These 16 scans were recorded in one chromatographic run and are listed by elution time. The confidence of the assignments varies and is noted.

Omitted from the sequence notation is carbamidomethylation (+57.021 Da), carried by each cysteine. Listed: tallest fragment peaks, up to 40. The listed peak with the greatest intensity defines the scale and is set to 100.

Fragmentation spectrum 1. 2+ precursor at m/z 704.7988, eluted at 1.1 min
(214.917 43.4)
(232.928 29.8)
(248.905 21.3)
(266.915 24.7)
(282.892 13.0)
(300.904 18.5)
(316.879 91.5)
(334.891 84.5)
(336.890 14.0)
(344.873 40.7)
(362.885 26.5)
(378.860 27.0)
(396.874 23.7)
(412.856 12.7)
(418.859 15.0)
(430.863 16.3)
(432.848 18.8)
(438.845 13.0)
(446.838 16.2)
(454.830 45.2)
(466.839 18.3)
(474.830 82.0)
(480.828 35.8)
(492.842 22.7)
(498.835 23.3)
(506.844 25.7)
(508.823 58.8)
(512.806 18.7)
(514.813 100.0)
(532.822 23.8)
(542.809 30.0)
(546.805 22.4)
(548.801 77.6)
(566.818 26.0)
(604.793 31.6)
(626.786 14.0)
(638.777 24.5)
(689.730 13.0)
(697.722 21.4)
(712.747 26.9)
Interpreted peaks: nothing assigned
Candidates: no reliable match

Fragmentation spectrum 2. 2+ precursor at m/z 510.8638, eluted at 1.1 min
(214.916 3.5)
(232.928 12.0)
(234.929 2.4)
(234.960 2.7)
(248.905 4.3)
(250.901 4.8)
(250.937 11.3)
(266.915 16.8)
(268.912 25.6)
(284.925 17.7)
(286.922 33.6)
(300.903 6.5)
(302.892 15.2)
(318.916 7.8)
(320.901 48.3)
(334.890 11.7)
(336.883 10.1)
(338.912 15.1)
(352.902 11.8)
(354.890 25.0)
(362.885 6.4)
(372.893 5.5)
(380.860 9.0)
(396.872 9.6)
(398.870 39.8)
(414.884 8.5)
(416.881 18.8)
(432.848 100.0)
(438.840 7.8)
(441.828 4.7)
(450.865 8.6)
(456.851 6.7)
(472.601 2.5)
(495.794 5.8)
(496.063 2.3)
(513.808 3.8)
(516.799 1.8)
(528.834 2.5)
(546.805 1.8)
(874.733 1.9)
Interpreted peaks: nothing assigned
Candidates: no peptide assigned

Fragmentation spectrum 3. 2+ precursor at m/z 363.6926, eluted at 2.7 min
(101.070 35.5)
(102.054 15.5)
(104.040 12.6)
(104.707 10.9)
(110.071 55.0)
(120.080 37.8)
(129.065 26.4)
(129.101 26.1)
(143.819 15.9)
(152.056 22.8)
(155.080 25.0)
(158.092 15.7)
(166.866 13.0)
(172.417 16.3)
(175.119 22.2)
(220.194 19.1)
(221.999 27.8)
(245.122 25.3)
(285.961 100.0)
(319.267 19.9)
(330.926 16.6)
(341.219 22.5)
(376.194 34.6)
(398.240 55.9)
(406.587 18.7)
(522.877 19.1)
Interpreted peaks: 341.219 (y3), 398.240 (y4), 129.065 (b2), 129.101 (y1-18), 101.070 (a2), 102.054 (imm E)
Candidates:
- GAAEGPPK, probability 0.60

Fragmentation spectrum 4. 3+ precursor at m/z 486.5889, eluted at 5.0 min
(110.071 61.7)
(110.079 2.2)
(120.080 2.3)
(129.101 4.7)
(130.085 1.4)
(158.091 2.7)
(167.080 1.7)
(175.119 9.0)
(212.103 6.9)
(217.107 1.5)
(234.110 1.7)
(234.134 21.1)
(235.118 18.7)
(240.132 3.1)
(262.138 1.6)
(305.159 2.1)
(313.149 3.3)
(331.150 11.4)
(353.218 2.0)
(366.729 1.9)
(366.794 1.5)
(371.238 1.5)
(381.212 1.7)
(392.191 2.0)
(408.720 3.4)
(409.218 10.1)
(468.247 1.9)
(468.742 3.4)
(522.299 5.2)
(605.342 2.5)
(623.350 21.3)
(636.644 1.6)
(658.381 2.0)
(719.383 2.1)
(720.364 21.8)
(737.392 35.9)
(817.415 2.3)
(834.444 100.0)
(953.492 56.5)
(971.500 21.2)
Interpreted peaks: nothing assigned
Candidates: no peptide assigned

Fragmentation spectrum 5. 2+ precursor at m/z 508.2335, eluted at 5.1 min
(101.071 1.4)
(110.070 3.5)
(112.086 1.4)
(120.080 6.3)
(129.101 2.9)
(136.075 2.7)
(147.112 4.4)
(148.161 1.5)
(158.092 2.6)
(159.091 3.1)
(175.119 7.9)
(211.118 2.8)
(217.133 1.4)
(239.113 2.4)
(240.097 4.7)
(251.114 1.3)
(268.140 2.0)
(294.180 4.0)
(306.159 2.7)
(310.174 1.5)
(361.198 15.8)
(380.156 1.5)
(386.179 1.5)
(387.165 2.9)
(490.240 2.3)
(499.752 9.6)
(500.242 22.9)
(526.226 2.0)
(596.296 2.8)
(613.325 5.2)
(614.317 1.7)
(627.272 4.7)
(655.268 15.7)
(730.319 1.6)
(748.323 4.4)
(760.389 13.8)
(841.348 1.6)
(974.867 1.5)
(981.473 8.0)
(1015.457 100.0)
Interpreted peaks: 175.119 (y1), 361.198 (y2), 490.240 (y3), 748.323 (y5), 268.140 (b2), 526.226 (b4), 655.268 (b5), 841.348 (b6), 158.092 (y1-17), 730.319 (y5-18), 251.114 (b2-17), 380.156 (b3-17), 627.272 (a5), 1015.457 (precursor), 101.071 (imm Q), 112.086 (imm R-17), 159.091 (imm W)
Candidates:
- (pyro)-QREEEWR, probability 0.98
Chemical formula: C43H62N14O15; Precursor mass error: +0.5 ppm; Order not fixed by the main ion series: Q1-R2

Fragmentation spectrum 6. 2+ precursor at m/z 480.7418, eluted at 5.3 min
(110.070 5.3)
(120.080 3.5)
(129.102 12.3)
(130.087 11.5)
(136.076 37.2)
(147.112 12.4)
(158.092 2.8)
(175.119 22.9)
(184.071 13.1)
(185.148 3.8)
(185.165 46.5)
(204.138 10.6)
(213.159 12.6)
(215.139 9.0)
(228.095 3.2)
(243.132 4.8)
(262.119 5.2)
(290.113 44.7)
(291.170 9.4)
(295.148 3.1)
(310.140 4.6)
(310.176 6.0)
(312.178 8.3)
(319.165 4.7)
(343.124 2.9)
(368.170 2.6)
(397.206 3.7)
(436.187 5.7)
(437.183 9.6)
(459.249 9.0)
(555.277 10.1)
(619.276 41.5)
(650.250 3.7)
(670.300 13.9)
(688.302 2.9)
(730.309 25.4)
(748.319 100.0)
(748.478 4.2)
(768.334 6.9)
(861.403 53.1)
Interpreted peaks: 175.119 (y1), 312.178 (y2), 459.249 (y3), 619.276 (y4), 310.140 (y4^2+), 748.319 (y5), 861.403 (y6), 213.159 (b2), 158.092 (y1-17), 295.148 (y2-17), 730.309 (y5-18), 185.165 (a2), 215.139 (internal LE-28), 243.132 (internal LE), 110.070 (imm H), 120.080 (imm F)
Candidates:
- VLECFHR, probability 0.95
Chemical formula: C42H65N13O11S; Precursor mass error: +4.5 ppm; Order not fixed by the main ion series: none

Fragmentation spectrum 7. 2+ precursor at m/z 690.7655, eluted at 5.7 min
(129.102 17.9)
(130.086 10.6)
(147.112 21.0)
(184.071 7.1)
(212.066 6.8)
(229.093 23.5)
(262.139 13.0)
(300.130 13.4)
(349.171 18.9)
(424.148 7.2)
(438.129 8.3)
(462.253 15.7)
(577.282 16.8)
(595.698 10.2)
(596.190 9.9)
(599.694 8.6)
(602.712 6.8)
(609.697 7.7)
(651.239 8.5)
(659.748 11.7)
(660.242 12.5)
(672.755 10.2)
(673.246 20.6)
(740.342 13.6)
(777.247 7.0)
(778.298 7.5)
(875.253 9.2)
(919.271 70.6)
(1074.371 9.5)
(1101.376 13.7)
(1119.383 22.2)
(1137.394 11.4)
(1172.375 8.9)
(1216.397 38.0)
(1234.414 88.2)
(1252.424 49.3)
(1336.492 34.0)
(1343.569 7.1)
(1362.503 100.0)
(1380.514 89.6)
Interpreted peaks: nothing assigned
Candidates: no peptide assigned

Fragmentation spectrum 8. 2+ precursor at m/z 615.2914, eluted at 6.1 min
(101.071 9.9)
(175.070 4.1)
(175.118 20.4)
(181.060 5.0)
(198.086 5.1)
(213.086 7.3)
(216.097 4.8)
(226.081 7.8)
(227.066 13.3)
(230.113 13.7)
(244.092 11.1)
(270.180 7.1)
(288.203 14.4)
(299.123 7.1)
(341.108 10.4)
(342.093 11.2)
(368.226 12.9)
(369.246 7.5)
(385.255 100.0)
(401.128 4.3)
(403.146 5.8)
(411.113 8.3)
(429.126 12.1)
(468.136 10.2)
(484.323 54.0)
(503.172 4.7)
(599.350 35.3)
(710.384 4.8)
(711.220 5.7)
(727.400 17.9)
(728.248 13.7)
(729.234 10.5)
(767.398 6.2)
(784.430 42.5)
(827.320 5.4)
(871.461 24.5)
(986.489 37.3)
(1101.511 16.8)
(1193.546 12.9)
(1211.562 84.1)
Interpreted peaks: 175.118 (y1), 288.203 (y2), 385.255 (y3), 484.323 (y4), 599.350 (y5), 784.430 (y7), 871.461 (y8), 986.489 (y9), 1101.511 (y10), 244.092 (b2), 503.172 (b5), 368.226 (y3-17), 710.384 (y6-17), 767.398 (y7-17), 226.081 (b2-18), 227.066 (b2-17), 341.108 (b3-18), 342.093 (b3-17), 429.126 (b4-17), 728.248 (b7-18), 729.234 (b7-17), 827.320 (b8-18), 101.071 (a1), 216.097 (a2)
Candidates:
- QDDSGQDVPLR, probability 0.99
Chemical formula: C49H80N16O21; Precursor mass error: -0.1 ppm; Order not fixed by the main ion series: none

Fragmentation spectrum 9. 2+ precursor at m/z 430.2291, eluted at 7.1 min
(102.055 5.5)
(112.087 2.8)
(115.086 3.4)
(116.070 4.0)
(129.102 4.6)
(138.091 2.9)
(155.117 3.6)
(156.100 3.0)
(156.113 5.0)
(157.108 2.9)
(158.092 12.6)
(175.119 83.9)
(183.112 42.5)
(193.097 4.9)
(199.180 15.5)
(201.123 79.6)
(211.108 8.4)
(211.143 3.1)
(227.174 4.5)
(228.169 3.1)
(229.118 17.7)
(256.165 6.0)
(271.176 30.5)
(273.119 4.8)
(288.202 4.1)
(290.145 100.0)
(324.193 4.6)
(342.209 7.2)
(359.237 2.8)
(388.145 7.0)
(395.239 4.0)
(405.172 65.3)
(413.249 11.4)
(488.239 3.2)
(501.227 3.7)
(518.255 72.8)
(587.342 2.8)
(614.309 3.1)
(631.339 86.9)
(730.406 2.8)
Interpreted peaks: 175.119 (y1), 290.145 (y2), 518.255 (y4), 631.339 (y5), 229.118 (b2), 157.108 (y1-18), 158.092 (y1-17), 273.119 (y2-17), 501.227 (y4-17), 614.309 (y5-17), 211.108 (b2-18), 324.193 (b3-18), 201.123 (a2), 199.180 (internal LL-28), 227.174 (internal LL), 102.055 (imm E), 112.087 (imm R-17)
Candidates:
- DLLEVDR, probability 0.75

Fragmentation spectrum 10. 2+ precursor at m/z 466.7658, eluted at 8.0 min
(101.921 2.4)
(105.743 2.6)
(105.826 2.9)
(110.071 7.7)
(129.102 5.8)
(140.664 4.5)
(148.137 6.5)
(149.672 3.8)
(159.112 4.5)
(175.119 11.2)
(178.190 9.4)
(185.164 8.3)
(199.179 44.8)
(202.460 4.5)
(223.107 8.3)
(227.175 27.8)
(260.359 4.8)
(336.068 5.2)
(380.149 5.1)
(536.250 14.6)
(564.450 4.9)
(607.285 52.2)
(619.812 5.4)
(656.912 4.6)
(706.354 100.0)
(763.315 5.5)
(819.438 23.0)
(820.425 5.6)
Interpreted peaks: 175.119 (y1), 536.250 (y4), 607.285 (y5), 706.354 (y6), 819.438 (y7), 227.175 (b2), 199.179 (a2)
Candidates:
- ILVATMER, probability 0.95
Chemical formula: C40H73N11O12S; Precursor mass error: +1.0 ppm; Order not fixed by the main ion series: T5-E7

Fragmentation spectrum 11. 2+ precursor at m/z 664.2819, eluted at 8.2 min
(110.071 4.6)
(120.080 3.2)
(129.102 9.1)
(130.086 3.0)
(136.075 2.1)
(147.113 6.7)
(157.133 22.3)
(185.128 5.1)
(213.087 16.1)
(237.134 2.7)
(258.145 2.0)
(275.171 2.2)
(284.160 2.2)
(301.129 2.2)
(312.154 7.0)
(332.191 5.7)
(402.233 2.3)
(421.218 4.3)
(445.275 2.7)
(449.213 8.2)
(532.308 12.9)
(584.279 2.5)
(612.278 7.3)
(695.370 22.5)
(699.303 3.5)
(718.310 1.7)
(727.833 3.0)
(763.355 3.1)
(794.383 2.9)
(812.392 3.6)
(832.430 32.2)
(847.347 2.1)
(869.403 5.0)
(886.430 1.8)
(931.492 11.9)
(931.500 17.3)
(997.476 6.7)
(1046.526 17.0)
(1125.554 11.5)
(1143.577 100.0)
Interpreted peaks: nothing assigned
Candidates: unknown

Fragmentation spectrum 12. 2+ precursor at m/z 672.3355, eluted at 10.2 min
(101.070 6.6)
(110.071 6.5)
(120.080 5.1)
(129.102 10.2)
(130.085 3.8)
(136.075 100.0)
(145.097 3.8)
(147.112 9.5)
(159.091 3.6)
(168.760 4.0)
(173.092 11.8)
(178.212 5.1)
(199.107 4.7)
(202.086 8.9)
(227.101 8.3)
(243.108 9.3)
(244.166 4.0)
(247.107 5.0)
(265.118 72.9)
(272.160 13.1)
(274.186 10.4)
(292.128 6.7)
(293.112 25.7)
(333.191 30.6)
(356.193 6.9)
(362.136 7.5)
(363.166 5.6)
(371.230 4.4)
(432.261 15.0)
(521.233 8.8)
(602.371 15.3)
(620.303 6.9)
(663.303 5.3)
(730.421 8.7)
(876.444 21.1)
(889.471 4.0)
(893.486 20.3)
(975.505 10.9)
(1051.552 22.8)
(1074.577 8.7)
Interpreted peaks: 147.112 (y1), 333.191 (y2), 432.261 (y3), 730.421 (y6), 893.486 (y7), 1051.552 (y9), 293.112 (b2), 129.102 (y1-18), 130.085 (y1-17), 362.136 (b3-18), 265.118 (a2), 292.128 (internal YQ), 363.166 (internal AYQ), 101.070 (imm Q), 136.075 (imm Y), 159.091 (imm W)
Candidates:
- YESAYQAVVWK, probability 0.99
Chemical formula: C64H90N14O18; Precursor mass error: +0.5 ppm; Order not fixed by the main ion series: Y1-E2, S3-A4, Q6-V8

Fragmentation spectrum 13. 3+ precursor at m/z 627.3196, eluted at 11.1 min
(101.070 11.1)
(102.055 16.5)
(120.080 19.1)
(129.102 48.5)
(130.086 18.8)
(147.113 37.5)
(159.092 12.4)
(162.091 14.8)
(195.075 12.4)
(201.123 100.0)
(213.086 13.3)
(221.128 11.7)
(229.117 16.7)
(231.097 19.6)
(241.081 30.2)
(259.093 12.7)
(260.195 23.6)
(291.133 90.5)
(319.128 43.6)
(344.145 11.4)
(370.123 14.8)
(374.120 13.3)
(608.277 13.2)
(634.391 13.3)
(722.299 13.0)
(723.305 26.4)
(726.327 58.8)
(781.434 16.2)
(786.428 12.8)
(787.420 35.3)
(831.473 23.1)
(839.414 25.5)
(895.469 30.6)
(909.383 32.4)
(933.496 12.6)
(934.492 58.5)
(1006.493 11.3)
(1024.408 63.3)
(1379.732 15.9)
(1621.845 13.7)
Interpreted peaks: 147.113 (y1), 260.195 (y2), 634.391 (y5), 781.434 (y6), 895.469 (y7), 1379.732 (y11), 1621.845 (y13), 259.093 (b2), 129.102 (y1-18), 130.086 (y1-17), 831.473 (y7-64), 1006.493 (y8-17), 241.081 (b2-18), 370.123 (b3-18), 726.327 (b6-18), 839.414 (b7-18), 102.055 (a1), 231.097 (a2), 101.070 (imm Q), 120.080 (imm F)
Candidates:
- EEELKDIQNM(ox)NFLLK, probability 0.99
Chemical formula: C82H134N20O28S; Precursor mass error: -1.5 ppm; Order not fixed by the main ion series: E3-L4, K5-Q8, N11-L13

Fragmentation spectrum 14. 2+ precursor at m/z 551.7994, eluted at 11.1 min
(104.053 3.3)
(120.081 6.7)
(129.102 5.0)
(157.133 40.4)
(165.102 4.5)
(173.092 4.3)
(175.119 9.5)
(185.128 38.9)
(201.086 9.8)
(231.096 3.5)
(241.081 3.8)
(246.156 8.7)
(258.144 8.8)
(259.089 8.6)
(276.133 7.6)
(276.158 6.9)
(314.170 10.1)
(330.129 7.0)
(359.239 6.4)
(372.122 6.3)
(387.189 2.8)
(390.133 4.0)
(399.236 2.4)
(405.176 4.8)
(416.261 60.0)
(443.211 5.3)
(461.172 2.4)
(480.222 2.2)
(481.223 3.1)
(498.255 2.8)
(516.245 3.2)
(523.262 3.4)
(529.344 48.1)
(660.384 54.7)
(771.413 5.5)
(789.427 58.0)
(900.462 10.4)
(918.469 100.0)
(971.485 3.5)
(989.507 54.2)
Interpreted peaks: 175.119 (y1), 246.156 (y2), 359.239 (y3), 416.261 (y4), 529.344 (y5), 660.384 (y6), 789.427 (y7), 918.469 (y8), 989.507 (y9), 185.128 (b2), 314.170 (b3), 443.211 (b4), 399.236 (y4-17), 771.413 (y7-18), 900.462 (y8-18), 157.133 (a2), 173.092 (internal AE-28), 201.086 (internal AE), 330.129 (internal AEE), 372.122 (internal EEM-18), 390.133 (internal EEM), 461.172 (internal AEEM), 104.053 (imm M)
Candidates:
- LAEEMLGLAR, probability 0.99
Chemical formula: C47H83N13O15S; Precursor mass error: -0.9 ppm; Order not fixed by the main ion series: none

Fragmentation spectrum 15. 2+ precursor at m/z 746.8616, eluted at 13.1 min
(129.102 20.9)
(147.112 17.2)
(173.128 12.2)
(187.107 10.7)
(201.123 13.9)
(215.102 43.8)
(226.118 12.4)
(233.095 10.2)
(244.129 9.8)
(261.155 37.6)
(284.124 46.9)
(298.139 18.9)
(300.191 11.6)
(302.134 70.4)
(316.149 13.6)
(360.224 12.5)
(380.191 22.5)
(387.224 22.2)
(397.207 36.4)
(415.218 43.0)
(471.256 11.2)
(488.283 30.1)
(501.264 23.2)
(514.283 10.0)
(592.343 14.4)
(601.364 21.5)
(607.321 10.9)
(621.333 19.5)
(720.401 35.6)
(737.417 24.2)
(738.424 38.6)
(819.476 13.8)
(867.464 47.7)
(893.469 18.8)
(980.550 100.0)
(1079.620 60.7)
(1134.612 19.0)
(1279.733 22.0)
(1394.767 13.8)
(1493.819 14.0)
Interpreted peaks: nothing assigned
Candidates: unknown

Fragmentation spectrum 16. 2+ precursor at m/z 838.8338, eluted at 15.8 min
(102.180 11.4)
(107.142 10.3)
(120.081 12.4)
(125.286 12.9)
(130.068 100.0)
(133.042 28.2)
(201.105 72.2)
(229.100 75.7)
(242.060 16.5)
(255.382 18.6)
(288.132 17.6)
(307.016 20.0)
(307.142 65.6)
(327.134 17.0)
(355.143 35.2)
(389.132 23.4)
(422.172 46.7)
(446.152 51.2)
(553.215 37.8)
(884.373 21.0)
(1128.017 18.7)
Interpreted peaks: nothing assigned
Candidates: unknown

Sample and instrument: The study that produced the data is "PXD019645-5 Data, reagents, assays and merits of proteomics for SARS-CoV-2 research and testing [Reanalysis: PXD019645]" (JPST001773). The digesting enzyme was trypsin. Instrument: Orbitrap Fusion Lumos.